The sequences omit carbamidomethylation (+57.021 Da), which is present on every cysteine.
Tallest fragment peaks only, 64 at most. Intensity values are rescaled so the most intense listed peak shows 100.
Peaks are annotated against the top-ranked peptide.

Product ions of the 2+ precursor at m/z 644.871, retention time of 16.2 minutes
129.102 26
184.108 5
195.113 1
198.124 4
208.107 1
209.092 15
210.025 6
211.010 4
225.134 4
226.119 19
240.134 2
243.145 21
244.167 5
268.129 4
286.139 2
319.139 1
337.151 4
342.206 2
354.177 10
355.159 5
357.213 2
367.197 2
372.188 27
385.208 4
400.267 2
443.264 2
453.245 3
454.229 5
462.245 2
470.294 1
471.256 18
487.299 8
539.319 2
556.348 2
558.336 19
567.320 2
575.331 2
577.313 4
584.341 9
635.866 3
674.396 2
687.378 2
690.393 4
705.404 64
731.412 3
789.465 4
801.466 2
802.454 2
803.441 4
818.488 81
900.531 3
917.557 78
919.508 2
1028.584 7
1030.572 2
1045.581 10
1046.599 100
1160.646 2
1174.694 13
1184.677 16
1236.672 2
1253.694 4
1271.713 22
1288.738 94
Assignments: y1-H2O = 129.10, b2-H2O = 225.13, b2-NH3 = 226.12, b2 = 243.15, y2 = 244.17, b3-H2O = 354.18, b3-NH3 = 355.16, internal KEV = 357.21, b3 = 372.19, y3 = 400.27, a4 = 443.26, b4-H2O = 453.25, b4-NH3 = 454.23, internal FASR = 462.25, internal KEVI = 470.29, b4 = 471.26, y4 = 487.30, a5 = 556.35, y5 = 558.34, b5 = 584.34, precursor-H2O++ = 635.87, y6 = 705.40, b6 = 731.41, y7-NH3 = 801.47, y7 = 818.49, y8-NH3 = 900.53, y8 = 917.56, y9-H2O = 1028.58, b9 = 1045.58, y9 = 1046.60, y10 = 1174.69, precursor = 1288.74
Proposed peptides:
1. NKEVIFASRPK (99%)
Modified residues: none
Formula: C58H97N17O16
Share of listed intensity explained: 82%
Backbone bonds with an ion: 9 of 10
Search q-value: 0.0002
Organism: Acanthamoeba castellanii
Measured neutral mass: 1287.727 Da
Residues whose order the peaks leave open: P10-K11

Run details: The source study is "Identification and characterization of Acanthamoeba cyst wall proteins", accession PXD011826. organism=Acanthamoeba castellanii str. Neff. Experimental condition: strain: Neff; material: purified mature cyst walls. Proteolytic enzyme: trypsin.